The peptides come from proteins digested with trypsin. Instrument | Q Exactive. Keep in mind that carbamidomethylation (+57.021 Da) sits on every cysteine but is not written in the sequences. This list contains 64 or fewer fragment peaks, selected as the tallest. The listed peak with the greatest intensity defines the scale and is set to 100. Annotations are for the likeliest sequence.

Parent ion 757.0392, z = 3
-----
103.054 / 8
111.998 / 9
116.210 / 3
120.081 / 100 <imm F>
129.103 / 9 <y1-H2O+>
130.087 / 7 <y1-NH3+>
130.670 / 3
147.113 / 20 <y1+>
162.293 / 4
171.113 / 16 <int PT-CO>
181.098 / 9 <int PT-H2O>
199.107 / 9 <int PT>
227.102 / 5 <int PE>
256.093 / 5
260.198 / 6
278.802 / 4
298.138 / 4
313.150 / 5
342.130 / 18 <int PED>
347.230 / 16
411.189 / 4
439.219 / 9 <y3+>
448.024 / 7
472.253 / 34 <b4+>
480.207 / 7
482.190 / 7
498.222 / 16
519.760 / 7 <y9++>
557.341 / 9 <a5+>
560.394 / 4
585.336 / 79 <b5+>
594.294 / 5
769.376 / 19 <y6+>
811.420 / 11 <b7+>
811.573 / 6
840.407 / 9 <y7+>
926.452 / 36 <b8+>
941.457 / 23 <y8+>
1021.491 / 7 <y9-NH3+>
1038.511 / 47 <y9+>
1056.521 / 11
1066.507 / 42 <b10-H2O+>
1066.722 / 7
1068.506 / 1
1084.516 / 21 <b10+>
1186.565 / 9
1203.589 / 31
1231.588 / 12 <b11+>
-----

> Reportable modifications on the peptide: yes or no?
No, none to report.

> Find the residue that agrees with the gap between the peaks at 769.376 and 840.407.
The distance between the peaks is 71.031, which fits the residue mass of alanine (A), 71.037.

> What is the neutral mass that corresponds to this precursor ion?
Taking the proton mass 1.00728 off the m/z and then multiplying by 3 gives 2268.096 Da.

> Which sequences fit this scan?
  RVSELPEDGTFPTATTQYEK: 0.99

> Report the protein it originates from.
Pyruvate ferredoxin/flavodoxin oxidoreductase (TPE_0803, S6A867, Treponema pedis), residues 655 to 674.

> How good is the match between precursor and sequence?
Error +2.1 ppm vs. calculated m/z 757.0376.

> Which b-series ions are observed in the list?
b4, b5, b7, b8, b10 and b11.

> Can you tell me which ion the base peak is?
m/z 120.081: imm F, the immonium ion of phenylalanine.